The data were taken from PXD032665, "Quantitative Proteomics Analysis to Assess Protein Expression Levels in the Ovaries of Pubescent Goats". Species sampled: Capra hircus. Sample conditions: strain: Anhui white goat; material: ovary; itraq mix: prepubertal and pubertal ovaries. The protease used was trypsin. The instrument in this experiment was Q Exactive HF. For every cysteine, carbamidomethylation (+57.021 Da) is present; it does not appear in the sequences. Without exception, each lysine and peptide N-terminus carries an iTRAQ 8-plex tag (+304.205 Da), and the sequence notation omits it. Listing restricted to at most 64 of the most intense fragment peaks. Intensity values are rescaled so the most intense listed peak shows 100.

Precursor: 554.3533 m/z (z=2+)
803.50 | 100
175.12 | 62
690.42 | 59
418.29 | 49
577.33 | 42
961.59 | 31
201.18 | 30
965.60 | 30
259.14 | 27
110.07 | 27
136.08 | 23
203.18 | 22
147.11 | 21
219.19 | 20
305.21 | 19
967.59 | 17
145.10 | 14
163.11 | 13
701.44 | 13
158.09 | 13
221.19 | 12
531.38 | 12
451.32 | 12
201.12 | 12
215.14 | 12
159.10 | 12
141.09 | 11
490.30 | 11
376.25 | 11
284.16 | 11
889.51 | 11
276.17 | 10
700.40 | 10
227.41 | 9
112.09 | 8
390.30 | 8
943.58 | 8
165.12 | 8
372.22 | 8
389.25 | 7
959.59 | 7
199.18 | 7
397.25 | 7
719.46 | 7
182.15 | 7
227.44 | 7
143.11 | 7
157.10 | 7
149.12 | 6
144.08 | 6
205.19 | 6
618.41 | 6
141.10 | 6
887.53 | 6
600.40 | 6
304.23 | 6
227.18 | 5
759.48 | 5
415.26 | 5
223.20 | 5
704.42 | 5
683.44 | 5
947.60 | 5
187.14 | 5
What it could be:
1) IISTITR (95%)
PTMs: only the fixed ones
Precursor mass error: -4.1 ppm
Share of listed intensity explained: 37%
Bonds covered: 6 of 6
Precursor neutral mass: 1106.692 Da
Annotated peaks:
- y1, 175.12
- y2, 276.17
- y3, 389.25
- y4, 490.30
- y5, 577.33
- y6, 690.42
- b1, 418.29
- b2, 531.38
- b3, 618.41
- b4, 719.46
- y1-NH3, 158.09
- y2-NH3, 259.14
- y3-NH3, 372.22
- b3-H2O, 600.40
- b4-H2O, 701.44
- a1, 390.30
- immonium R-NH3, 112.09
- cleaved tag, 305.21